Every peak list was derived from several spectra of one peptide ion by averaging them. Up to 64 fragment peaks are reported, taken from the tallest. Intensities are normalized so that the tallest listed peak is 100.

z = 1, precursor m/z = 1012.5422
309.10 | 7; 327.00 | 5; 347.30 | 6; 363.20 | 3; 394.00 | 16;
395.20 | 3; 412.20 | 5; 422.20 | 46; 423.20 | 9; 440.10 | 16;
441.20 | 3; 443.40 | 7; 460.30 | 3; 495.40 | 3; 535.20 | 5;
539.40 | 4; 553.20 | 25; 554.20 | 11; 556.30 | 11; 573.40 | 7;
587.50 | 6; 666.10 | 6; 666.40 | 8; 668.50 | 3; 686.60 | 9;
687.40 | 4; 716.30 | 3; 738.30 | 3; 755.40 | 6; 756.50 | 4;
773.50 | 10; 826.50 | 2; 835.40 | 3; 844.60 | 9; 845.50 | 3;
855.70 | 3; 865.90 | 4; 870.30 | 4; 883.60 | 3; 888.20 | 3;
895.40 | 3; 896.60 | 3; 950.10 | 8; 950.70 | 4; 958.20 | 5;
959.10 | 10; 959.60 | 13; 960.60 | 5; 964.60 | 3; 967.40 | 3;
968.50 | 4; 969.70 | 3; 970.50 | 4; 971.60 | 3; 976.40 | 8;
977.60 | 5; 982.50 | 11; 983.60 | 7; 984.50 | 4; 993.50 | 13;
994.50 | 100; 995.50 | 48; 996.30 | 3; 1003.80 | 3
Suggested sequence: E[Glu->pyro-Glu]GASILLDGR (very high)
PTMs: cyclisation to pyroglutamate on E1
Intensity explained: 47%
Cleavages seen: 6 of 9
Organism: Rattus norvegicus
Order taken from the database: E1-G2, D8-R10
Fragment ions: [(422.20, "b5-H2O"), (423.20, "b5-H2O iso1"), (440.10, "b5"), (441.20, "b5 iso1"), (553.20, "b6"), (554.20, "b6 iso1"), (556.30, "y5-NH3"), (666.40, "b7"), (686.60, "y6"), (687.40, "y6 iso1"), (773.50, "y7"), (844.60, "y8"), (845.50, "y8 iso1"), (994.50, "precursor-H2O")]

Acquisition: This sample is of Rattus norvegicus origin. Fragmentation technique: CID. Low-resolution MS/MS; allow 0.5 m/z on fragment masses.